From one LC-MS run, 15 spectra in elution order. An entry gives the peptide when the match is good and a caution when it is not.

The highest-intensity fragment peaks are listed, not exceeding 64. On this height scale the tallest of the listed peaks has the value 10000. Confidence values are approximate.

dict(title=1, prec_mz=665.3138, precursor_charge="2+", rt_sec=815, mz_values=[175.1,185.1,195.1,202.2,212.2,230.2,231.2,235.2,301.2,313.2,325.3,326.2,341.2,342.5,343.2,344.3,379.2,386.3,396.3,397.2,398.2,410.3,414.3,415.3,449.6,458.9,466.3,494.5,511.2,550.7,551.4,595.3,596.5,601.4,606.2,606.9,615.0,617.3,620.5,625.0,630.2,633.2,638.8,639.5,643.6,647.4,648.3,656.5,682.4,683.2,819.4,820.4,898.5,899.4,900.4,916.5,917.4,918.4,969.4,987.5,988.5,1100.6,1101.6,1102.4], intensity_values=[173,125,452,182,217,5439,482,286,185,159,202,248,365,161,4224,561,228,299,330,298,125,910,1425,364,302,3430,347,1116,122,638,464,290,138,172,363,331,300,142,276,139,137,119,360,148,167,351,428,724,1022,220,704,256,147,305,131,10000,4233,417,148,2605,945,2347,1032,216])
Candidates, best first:
1. TQLAPHSEQM[+31.9898]R, probable
Peak annotations:
* 466.3 = y3 +QM[+31.9898]R
* 595.3 = y4 +E
* 682.4 = y5 +S
* 819.4 = y6 +H
* 410.3 = y6^2
* 916.5 = y7 +P
* 458.9 = y7^2
* 987.5 = y8 +A
* 494.5 = y8^2
* 1100.6 = y9 +L
* 550.7 = y9^2
* 615.0 = y10^2 +Q
* 230.2 = b2 +TQ
* 343.2 = b3 +L
* 414.3 = b4 +A
* 648.3 = b6 +PH
* 899.4 = y7-NH3
* 212.2 = b2-H2O
* 325.3 = b3-H2O
* 326.2 = b3-NH3
* 396.3 = b4-H2O
* 202.2 = a2
* 386.3 = a4
* 620.5 = a6
* 656.5 = p-H2O^2
* 415.3 = b4 13C
* 683.2 = y5 13C
* 820.4 = y6 13C
* 900.4 = y7-NH3 13C
* 917.4 = y7 13C
* 988.5 = y8 13C
* 1101.6 = y9 13C

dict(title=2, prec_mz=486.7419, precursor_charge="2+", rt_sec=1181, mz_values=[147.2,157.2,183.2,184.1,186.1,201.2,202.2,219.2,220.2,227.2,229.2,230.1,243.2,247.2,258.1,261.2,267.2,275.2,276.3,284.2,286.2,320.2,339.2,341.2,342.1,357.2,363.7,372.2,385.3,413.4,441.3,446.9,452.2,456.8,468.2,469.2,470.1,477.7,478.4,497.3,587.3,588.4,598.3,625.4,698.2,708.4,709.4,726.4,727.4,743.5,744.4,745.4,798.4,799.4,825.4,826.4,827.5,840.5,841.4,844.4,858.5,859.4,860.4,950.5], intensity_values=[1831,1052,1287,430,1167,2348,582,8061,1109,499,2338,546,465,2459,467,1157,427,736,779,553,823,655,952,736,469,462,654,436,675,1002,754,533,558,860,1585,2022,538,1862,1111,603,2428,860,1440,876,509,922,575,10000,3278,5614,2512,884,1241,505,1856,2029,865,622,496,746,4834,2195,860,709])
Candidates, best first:
1. FVTQAEGAK plus a sodium ion in place of a proton (+21.982 Da), site not determined, probable
Peak annotations:
* 147.2 = y1 +K
* 275.2 = y3 +GA
* 497.3 = y5 +AE[+21.9819]
* 625.4 = y6 +Q
* 726.4 = y7 +T
* 363.7 = y7^2
* 825.4 = y8 +V
* 413.4 = y8^2
* 247.2 = b2 +FV
* 698.2 = b6
* 826.4 = b8 +GA
* 201.2 = y2-NH3
* 258.1 = y3-NH3
* 708.4 = y7-H2O
* 229.2 = b2-H2O
* 219.2 = a2
* 320.2 = a3
* 798.4 = a8
* 477.7 = p-H2O^2
* 727.4 = y7 13C
* 827.5 = b8 13C

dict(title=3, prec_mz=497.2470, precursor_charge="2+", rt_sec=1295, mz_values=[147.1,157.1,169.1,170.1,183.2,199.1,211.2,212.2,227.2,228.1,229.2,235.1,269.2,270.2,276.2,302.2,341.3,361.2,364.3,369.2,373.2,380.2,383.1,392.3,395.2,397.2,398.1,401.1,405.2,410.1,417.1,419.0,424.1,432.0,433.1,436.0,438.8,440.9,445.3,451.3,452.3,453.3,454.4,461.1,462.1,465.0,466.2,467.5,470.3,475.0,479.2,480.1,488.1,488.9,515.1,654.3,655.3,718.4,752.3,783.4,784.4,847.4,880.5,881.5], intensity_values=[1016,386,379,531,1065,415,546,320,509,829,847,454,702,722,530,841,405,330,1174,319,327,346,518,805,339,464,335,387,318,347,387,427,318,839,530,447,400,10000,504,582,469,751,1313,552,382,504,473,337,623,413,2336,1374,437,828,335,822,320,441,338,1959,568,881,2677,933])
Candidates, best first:
1. LPEGTTPEK plus a sodium ion in place of a proton (+21.982 Da), site not determined, probable
Peak annotations:
* 147.1 = y1 +K
* 276.2 = y2 +E
* 373.2 = y3 +P
* 783.4 = y7
* 392.3 = y7^2
* 880.5 = y8 +P
* 440.9 = y8^2
* 211.2 = b2 +LP
* 718.4 = b7
* 847.4 = b8 +E
* 183.2 = a2
* 784.4 = y7 13C
* 881.5 = y8 13C

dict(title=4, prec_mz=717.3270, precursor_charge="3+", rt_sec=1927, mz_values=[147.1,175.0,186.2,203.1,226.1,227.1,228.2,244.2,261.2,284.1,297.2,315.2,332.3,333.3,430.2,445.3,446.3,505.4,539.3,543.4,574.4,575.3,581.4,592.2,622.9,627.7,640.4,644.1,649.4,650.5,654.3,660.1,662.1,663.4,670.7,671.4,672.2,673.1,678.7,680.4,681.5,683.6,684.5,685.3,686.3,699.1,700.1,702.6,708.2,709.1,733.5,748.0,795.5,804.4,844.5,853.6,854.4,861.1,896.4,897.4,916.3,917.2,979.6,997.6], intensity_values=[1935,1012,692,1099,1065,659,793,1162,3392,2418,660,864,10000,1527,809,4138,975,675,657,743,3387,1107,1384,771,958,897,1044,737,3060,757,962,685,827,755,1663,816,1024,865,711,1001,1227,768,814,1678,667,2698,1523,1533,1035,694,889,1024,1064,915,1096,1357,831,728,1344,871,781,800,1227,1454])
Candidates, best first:
1. DSVQIHDTTGKDC[+47.9847]QEIANK, possible
Peak annotations:
* 147.1 = y1 +K
* 261.2 = y2 +N
* 332.3 = y3 +A
* 445.3 = y4 +I
* 574.4 = y5 +E
* 627.7 = y11^2
* 804.4 = y14^2 +HDT
* 861.1 = y15^2 +I
* 203.1 = b2 +DS
* 430.2 = b4 +VQ
* 543.4 = b5 +I
* 680.4 = b6 +H
* 896.4 = b8 +DT
* 997.6 = b9 +T
* 649.4 = b12^2 +GKD
* 315.2 = y3-NH3
* 284.1 = b3-H2O
* 663.4 = b6-NH3
* 640.4 = b12-H2O^2
* 844.5 = b15-H2O^2
* 175.0 = a2
* 795.5 = b7 or y14-H2O^2
* 853.6 = b15^2 or y7
* 446.3 = y4 13C
* 575.3 = y5 13C
* 897.4 = b8 13C

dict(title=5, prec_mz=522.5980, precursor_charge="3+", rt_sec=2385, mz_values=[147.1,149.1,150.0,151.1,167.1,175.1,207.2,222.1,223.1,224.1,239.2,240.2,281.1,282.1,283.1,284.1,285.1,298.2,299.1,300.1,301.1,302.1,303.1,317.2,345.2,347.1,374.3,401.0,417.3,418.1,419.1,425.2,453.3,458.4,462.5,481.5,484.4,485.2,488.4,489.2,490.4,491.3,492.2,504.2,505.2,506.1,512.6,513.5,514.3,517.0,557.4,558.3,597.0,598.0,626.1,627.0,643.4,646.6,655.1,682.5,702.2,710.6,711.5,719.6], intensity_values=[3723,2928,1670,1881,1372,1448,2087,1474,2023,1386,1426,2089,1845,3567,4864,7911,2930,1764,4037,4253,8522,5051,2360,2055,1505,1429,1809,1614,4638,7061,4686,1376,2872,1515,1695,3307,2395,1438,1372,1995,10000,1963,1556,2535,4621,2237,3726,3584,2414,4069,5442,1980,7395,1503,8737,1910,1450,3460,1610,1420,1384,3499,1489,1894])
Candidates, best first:
1. DSLHWQRPGDVQK, confident
Peak annotations:
* 147.1 = y1 +K
* 374.3 = y3 +VQ
* 489.2 = y4 +D
* 643.4 = y6 +PG
* 557.4 = y9^2 +WQR
* 626.1 = y10^2 +H
* 682.5 = y11^2 +L
* 453.3 = b4
* 462.5 = b7^2 +WQR
* 597.0 = b10^2 +PGD
* 646.6 = b11^2 +V
* 710.6 = b12^2 +Q
* 298.2 = b3-H2O
* 175.1 = a2

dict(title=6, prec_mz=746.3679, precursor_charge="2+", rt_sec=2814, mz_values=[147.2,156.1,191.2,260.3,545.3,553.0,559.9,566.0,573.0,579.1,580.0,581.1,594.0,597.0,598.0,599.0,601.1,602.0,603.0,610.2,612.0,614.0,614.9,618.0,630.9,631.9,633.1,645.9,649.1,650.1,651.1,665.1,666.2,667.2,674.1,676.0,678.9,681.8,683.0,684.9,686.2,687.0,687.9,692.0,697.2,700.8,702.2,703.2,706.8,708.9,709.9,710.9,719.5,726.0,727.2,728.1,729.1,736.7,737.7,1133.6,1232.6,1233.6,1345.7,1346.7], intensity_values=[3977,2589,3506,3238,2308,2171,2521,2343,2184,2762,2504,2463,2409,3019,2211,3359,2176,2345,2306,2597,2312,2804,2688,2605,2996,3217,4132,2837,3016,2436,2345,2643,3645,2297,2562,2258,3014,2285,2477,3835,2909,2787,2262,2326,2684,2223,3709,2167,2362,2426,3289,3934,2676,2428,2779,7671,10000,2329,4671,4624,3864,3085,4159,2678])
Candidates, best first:
1. YTGSQVASTSEVLK plus a sodium ion in place of a proton (+21.982 Da), site not determined, probable
Peak annotations:
* 147.2 = y1 +K
* 260.3 = y2 +L
* 665.1 = y13^2
* 1133.6 = b11
* 1232.6 = b12 +V
* 1345.7 = b13 +L
* 737.7 = p-H2O^2
* 1233.6 = b12 13C
* 1346.7 = b13 13C

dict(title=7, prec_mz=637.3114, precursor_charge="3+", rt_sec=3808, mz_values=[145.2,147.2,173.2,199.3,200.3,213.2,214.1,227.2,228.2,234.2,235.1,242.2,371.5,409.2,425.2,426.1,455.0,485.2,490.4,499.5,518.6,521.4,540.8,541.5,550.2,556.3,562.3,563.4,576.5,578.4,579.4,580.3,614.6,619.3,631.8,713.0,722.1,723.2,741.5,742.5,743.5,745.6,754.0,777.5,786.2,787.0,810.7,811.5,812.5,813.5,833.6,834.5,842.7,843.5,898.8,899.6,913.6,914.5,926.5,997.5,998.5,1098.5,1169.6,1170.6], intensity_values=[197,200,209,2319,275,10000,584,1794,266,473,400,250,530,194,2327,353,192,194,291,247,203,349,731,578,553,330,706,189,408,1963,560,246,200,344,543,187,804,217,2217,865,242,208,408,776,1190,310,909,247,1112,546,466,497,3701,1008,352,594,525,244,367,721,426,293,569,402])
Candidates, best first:
1. LLLQM[+15.9949]DSSATAYGSTVSK plus a sodium ion in place of a proton (+21.982 Da), site not determined, probable
Peak annotations:
* 147.2 = y1 +K
* 234.2 = y2 +S
* 521.4 = y5 +STV
* 578.4 = y6 +G
* 741.5 = y7 +Y
* 812.5 = y8 +A
* 913.6 = y9 +T
* 722.1 = y14^2
* 786.2 = y15^2 +Q
* 842.7 = y16^2 +L
* 227.2 = b2 +LL
* 926.5 = b8
* 997.5 = b9 +A
* 1098.5 = b10 +T
* 1169.6 = b11 +A
* 540.8 = b10-H2O^2
* 199.3 = a2
* 579.4 = y6 13C
* 742.5 = y7 13C
* 813.5 = y8 13C
* 914.5 = y9 13C
* 998.5 = b9 13C
* 1170.6 = b11 13C

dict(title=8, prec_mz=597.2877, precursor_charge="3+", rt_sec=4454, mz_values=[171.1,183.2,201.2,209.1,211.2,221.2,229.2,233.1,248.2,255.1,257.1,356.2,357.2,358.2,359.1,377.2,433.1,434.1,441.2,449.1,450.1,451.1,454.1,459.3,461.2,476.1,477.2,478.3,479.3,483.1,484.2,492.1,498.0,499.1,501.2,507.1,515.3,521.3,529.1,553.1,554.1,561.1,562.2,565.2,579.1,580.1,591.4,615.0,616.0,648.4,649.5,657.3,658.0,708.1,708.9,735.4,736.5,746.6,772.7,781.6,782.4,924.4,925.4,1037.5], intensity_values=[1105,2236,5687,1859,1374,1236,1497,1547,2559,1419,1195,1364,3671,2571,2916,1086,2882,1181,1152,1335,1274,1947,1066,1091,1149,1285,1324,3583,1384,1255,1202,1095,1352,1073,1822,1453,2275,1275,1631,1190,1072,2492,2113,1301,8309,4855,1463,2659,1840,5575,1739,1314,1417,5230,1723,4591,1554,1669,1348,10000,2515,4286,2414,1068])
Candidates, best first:
1. EVFTEQADLSGITETK + a sodium ion in place of a proton (+21.982 Da) (site open), probable
Peak annotations:
* 248.2 = y2 +TK
* 377.2 = y3 +E
* 478.3 = y4 +T
* 648.4 = y6 +GI
* 735.4 = y7 +S
* 529.1 = y10^2 +AD[+21.9819]L
* 708.1 = y13^2 +TEQ
* 781.6 = y14^2 +F
* 229.2 = b2 +EV
* 477.2 = b4 +FT
* 211.2 = b2-H2O
* 459.3 = b4-H2O
* 924.4 = b8-H2O
* 201.2 = a2
* 657.3 = y12^2 or b12^2
* 479.3 = y4 13C
* 649.5 = y6 13C
* 736.5 = y7 13C
* 925.4 = b8-H2O 13C

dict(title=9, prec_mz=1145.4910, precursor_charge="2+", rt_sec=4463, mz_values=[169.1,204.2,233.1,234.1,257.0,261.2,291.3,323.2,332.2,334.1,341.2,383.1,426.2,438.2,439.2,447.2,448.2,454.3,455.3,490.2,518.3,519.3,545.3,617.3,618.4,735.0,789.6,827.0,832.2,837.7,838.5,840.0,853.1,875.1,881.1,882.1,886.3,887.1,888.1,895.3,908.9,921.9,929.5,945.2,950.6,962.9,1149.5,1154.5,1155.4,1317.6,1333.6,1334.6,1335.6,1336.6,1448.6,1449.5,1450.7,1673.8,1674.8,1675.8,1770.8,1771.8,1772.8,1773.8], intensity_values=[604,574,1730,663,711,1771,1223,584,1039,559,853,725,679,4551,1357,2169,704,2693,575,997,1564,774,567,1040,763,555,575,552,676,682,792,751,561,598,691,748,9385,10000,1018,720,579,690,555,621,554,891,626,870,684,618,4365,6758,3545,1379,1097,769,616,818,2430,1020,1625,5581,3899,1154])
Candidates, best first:
1. M[+15.9949]LADAPPQDPSCCSGALYYGSK, probable
Peak annotations:
* 291.3 = y3 +GSK
* 454.3 = y4 +Y
* 617.3 = y5 +Y
* 1335.6 = y13
* 1675.8 = y16 +PQD
* 838.5 = y16^2
* 1772.8 = y17 +P
* 887.1 = y17^2
* 261.2 = b2 +M[+15.9949]L
* 332.2 = b3 +A
* 447.2 = b4 +D
* 518.3 = b5 +A
* 1673.8 = b17
* 233.1 = a2
* 490.2 = a5
* 448.2 = b4 13C
* 455.3 = y4 13C
* 1336.6 = y13 13C
* 1773.8 = y17 13C

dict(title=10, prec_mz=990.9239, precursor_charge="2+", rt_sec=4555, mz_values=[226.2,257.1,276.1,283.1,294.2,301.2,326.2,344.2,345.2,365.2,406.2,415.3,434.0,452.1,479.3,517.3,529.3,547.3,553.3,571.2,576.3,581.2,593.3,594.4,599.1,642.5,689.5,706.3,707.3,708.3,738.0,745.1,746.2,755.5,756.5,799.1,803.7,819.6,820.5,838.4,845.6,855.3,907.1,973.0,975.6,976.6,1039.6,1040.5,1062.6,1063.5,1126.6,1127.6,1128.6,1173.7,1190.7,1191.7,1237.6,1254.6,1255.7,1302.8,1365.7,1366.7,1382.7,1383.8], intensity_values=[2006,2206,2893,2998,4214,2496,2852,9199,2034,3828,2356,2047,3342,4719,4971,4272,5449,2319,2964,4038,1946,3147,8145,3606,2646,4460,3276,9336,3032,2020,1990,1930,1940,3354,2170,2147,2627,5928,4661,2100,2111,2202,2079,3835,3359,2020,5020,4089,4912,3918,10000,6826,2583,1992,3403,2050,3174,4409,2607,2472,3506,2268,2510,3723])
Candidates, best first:
1. ENGC[+45.9877]FQQSGYLLNNAM[+15.9949]K selected as M+2, possible
2. EN[+0.9840]GC[+45.9877]FQQSGYLLNNAM[+15.9949]K selected as M+1, unlikely
3. ENGC[+45.9877]FQQ[+0.9840]SGYLLNNAM[+15.9949]K selected as M+1, unlikely
4. ENGC[+45.9877]FQ[+0.9840]QSGYLLNNAM[+15.9949]K selected as M+1, unlikely
Peak annotations, assuming the first:
* 294.2 = y2 +M[+15.9949]K
* 365.2 = y3 +A
* 479.3 = y4 +N
* 593.3 = y5 +N
* 706.3 = y6 +L
* 819.6 = y7 +L
* 1039.6 = y9 +GY
* 1126.6 = y10 +S
* 1254.6 = y11 +Q
* 1382.7 = y12 +Q
* 301.2 = b3 +ENG
* 276.1 = y2-H2O
* 576.3 = y5-NH3
* 226.2 = b2-H2O
* 283.1 = b3-H2O
* 594.4 = y5 13C
* 707.3 = y6 13C
* 1040.5 = y9 13C
* 1127.6 = y10 13C
* 1255.7 = y11 13C

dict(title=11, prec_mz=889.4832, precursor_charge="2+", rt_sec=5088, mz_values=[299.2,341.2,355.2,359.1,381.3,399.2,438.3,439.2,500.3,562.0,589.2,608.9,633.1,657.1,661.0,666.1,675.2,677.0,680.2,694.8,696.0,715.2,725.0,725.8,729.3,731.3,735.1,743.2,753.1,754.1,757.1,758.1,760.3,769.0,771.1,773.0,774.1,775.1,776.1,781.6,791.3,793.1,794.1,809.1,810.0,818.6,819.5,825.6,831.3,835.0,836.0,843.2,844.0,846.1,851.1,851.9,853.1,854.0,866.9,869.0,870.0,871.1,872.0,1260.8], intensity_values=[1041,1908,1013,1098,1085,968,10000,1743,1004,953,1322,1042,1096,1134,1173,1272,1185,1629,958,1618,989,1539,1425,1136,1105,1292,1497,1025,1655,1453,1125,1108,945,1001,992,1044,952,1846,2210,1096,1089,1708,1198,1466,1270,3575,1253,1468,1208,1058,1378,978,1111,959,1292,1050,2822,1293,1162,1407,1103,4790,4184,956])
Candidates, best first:
1. DVTTTEELAPALVPPPK, unlikely
Peak annotations:
* 341.2 = y3 +PPK
* 438.3 = y4 +P
* 818.6 = y8
* 1260.8 = y12
* 399.2 = b4-H2O
* 500.3 = b5-H2O
* 439.2 = y4 13C
* 819.5 = y8 13C

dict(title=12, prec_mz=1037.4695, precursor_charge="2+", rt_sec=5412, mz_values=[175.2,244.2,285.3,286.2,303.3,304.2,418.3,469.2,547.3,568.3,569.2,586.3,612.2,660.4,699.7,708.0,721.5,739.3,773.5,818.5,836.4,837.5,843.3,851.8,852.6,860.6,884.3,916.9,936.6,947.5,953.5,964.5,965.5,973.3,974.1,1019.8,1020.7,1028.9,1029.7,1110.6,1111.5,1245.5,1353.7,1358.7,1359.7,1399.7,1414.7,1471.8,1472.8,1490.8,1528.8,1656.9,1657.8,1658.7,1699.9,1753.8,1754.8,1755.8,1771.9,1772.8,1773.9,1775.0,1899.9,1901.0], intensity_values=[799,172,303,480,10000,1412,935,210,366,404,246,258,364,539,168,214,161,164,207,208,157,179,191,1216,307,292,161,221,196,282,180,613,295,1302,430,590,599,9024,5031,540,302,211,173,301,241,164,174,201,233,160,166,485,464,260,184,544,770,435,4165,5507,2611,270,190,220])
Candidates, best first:
1. ENENVINEYSSILEDQR plus a sodium ion in place of a proton (+21.982 Da), site not determined, probable
Peak annotations:
* 175.2 = y1 +R
* 303.3 = y2 +Q
* 418.3 = y3 +D
* 547.3 = y4 +E
* 660.4 = y5 +L
* 773.5 = y6 +I
* 860.6 = y7 +S
* 947.5 = y8 +S
* 851.8 = y14^2
* 973.3 = y16^2 +NE
* 244.2 = b2 +EN
* 586.3 = b5 +ENV
* 964.5 = b8 +INE[+21.9819]
* 1414.7 = b12
* 1656.9 = b14 +LE
* 1771.9 = b15 +D
* 1899.9 = b16 +Q
* 285.3 = y2-H2O
* 286.2 = y2-NH3
* 1358.7 = y11-NH3
* 1471.8 = y12-NH3
* 469.2 = b4-H2O
* 568.3 = b5-H2O
* 1753.8 = b15-H2O
* 1754.8 = b15-NH3
* 1028.9 = p-H2O^2
* 965.5 = b8 13C
* 1359.7 = y11-NH3 13C
* 1657.8 = b14 13C
* 1755.8 = b15-NH3 13C
* 1772.8 = b15 13C
* 1901.0 = b16 13C

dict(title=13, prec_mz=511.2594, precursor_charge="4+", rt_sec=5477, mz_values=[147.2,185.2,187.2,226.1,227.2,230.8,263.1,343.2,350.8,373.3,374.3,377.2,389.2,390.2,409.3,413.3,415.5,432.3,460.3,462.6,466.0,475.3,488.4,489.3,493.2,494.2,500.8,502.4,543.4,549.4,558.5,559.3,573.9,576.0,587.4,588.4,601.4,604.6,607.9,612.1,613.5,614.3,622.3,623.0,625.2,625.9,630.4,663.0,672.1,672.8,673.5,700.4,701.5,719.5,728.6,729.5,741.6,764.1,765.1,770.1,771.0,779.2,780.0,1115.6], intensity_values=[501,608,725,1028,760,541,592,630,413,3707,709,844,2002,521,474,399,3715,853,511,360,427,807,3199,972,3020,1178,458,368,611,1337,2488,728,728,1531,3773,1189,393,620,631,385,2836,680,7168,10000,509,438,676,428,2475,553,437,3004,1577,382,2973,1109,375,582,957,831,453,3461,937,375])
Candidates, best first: unidentified

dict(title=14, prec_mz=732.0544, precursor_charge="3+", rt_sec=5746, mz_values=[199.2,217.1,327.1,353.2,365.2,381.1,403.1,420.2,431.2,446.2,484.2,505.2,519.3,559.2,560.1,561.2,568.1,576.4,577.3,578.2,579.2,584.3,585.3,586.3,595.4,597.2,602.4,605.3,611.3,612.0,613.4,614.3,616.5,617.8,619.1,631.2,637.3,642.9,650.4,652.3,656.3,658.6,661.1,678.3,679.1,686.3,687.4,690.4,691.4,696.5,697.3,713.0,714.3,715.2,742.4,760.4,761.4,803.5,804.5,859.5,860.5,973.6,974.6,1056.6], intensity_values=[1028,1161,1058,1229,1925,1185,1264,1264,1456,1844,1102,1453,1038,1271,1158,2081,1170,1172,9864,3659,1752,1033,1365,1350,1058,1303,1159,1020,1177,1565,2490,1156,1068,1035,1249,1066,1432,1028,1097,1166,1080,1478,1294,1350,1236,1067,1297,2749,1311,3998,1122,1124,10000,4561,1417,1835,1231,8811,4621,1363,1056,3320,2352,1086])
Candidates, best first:
1. PSVSLEFVTNM[+15.9949]GIIIPDFAK, confident
Peak annotations:
* 365.2 = y3 +FAK
* 577.3 = y5 +PD
* 690.4 = y6 +I
* 803.5 = y7 +I
* 973.6 = y9 +GI
* 617.8 = y11^2 +NM[+15.9949]
* 613.4 = b6
* 760.4 = b7 +F
* 859.5 = b8 +V
* 611.3 = b11^2 +TNM[+15.9949]
* 696.5 = b13^2 +GI
* 595.4 = b6-H2O
* 742.4 = b7-H2O
* 1056.6 = b10-H2O
* 578.2 = y5 13C
* 614.3 = b6 13C
* 691.4 = y6 13C
* 804.5 = y7 13C
* 974.6 = y9 13C

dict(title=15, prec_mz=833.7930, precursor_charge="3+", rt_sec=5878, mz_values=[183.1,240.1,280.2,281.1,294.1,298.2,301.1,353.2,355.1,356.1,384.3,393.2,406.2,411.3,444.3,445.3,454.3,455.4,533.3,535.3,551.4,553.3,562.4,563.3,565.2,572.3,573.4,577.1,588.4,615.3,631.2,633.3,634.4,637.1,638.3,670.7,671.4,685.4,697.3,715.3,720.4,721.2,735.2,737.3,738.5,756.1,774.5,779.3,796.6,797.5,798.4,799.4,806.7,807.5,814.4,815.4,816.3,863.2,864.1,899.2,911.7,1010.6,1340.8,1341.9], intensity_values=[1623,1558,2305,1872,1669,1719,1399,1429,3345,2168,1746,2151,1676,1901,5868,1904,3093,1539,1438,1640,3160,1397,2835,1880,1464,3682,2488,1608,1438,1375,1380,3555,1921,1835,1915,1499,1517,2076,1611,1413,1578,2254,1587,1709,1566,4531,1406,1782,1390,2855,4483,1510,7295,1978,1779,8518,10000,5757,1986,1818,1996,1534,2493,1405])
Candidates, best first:
1. AAPLSLC[+45.9877]ALTAVDQ[+0.9840]SVLLLKPEAK selected as M+1, probable
Peak annotations:
* 444.3 = y4
* 572.3 = y5 +K
* 685.4 = y6 +L
* 798.4 = y7 +L
* 911.7 = y8 +L
* 1010.6 = y9 +V
* 671.4 = y12^2 +DQ[+0.9840]S
* 721.2 = y13^2 +V
* 756.1 = y14^2 +A
* 806.7 = y15^2 +T
* 863.2 = y16^2 +L
* 899.2 = y17^2 +A
* 240.1 = b3 +AAP
* 353.2 = b4 +L
* 553.3 = b6 +SL
* 637.1 = b13^2
* 535.3 = b6-H2O
* 445.3 = y4 13C
* 799.4 = y7 13C

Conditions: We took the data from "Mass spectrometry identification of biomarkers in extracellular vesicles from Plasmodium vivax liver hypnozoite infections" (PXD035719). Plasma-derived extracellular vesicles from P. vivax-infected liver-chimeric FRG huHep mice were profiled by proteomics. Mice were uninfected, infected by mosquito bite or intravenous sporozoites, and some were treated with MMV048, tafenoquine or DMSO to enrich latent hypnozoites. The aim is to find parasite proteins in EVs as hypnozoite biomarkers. Recorded for this sample: material: plasma extracellular vesicles. The proteins were cleaved with trypsin. The instrument in this experiment was Orbitrap Fusion Lumos; ions were fragmented by HCD. Fragment masses are of low resolution, good to about 0.5 m/z.